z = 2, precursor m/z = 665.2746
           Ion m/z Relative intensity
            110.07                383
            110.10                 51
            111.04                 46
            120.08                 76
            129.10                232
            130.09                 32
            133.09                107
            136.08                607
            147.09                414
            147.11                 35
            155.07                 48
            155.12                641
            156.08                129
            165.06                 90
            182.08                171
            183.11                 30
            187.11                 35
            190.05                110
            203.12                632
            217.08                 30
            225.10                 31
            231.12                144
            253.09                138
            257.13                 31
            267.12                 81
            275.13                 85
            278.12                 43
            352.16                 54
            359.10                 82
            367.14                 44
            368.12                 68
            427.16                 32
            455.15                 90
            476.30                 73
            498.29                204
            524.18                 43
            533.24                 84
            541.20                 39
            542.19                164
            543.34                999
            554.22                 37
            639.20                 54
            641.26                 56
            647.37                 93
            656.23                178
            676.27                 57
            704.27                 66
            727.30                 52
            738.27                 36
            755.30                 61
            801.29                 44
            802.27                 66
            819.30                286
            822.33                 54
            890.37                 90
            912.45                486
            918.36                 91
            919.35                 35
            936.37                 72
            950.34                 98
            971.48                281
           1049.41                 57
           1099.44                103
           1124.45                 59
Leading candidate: VMYNSSDHDVY
Est. probability: 99%
Mods: none | Explained intensity: 30% | Cleavages seen: 6 of 10 | Protein match: Bromodomain-containing protein 8 (BRD8, Q9H0E9) | Measured neutral mass: 1328.535 Da | Order not fixed by the main ion series: V1-M2, S5-D7, H8-D9
What each peak is: {"immonium H": 110.07, "immonium Y": 136.08, "y1": 182.08, "a2": 203.12, "b2": 231.12, "int HDV": 352.16, "int DHD": 368.12, "int SSDH": 427.16, "int SDHD": 455.15, "y4": 533.24, "y7": 822.33, "y8-H2O": 918.36, "y8-NH3": 919.35, "y8": 936.37, "b9": 1049.41, "y9": 1099.44}

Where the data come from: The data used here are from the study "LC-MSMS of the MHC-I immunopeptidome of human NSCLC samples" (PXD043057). The specimen is from Homo sapiens. Recorded for this sample: material: lung tumor tissue; clinical group: non-small cell lung carcinoma; extract: MHC class I immunoprecipitation (W6/32), eluted peptides. No protease step here; the peptides were measured undigested. Spectra were acquired on orbitrap.